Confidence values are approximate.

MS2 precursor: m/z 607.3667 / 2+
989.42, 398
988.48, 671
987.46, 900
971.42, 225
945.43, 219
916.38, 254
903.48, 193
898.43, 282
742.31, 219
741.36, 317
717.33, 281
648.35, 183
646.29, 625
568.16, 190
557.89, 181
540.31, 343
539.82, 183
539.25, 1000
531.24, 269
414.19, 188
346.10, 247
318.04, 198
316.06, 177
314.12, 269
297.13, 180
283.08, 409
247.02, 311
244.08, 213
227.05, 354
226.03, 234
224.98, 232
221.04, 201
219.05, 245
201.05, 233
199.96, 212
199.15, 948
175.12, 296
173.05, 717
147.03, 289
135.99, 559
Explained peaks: {"175.12": "y1", "646.29": "y6", "916.38": "y9", "987.46": "y10", "227.05": "b2", "568.16": "b6", "199.15": "a2", "898.43": "y9-H2O or a10", "988.48": "y10 iso1"}
Assignment: IIAGNVTGSLLR
Estimated probability: 90%
Lower-ranked matches: none in contention
Elemental formula: C53H96N16O16
Theoretical neutral mass: 1212.7190 Da
Precursor error: -0.1 ppm
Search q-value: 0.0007
From protein: Cyclic nucleotide-regulated ABC bacteriocin/lantibiotic exporters (Tery_1352, Q116A9)
Residues whose order the peaks leave open: G4-V6, T7-L11

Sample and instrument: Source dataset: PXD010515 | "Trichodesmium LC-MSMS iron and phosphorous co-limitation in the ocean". The sample material stems from Trichodesmium erythraeum IMS101. Conditions of this sample: strain: IMS101. enzyme=trypsin. Instrument for these spectra: Orbitrap Fusion. Fragments were measured at unit resolution, so match them within 0.5 m/z.